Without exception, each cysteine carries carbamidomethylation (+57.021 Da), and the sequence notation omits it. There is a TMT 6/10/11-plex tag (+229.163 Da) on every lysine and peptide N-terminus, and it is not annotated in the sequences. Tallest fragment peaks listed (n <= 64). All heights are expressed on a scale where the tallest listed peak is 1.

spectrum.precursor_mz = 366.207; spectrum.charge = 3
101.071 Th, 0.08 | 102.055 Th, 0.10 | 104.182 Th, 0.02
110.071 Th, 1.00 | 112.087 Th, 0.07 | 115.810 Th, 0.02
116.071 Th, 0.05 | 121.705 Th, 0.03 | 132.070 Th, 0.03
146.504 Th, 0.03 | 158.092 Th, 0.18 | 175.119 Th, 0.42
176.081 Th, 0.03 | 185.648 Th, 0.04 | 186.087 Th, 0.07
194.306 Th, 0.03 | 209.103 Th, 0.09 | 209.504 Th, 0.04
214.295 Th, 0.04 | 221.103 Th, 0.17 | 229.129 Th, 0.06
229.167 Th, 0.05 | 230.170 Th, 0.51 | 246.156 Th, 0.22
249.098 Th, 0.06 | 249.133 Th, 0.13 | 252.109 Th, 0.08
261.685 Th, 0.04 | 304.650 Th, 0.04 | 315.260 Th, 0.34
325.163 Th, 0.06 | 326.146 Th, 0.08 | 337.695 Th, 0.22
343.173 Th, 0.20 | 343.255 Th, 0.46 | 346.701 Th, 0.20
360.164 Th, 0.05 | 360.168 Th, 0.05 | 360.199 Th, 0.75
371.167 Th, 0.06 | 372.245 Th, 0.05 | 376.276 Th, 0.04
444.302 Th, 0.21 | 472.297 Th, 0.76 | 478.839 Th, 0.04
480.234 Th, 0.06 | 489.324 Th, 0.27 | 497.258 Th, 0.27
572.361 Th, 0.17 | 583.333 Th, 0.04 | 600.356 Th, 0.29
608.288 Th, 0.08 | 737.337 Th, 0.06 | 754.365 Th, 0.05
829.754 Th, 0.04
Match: IEQHNAR
P(correct): 99%
Modified residues: only the fixed ones; Elemental formula: C43[13C]4H78N15[15N]O14; Share of listed intensity explained: 78%; Bonds covered: 6 of 6; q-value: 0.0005; Protein: Carbohydrate kinase PfkB domain-containing protein (KHK, A0ABI7XFM4); Location: 198-204; Protein's organism: Felis catus; Neutral mass: 1095.599 Da; Order taken from the database: none
Fragment ions: 101.071 = imm Q, 102.055 = imm E, 110.071 = imm H, 112.087 = imm R-NH3, 158.092 = y1-NH3, 175.119 = y1, 186.087 = int. NA, 229.129 = y2-NH3, 230.170 = intact tag, 246.156 = y2, 249.133 = y4²⁺, 252.109 = int. HN, 304.650 = y5-NH3²⁺, 315.260 = a1, 343.173 = y3-NH3, 343.255 = b1, 360.199 = y3, 444.302 = a2, 472.297 = b2, 480.234 = y4-NH3, 497.258 = y4, 572.361 = a3, 583.333 = b3-NH3, 600.356 = b3, 608.288 = y5-NH3, 737.337 = y6-NH3, 754.365 = y6

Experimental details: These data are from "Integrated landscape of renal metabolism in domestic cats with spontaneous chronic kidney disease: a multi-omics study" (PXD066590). Biological source: Felis catus. Sample conditions: material: kidney medulla. Digest: trypsin. The measurements were made on Orbitrap Fusion Lumos.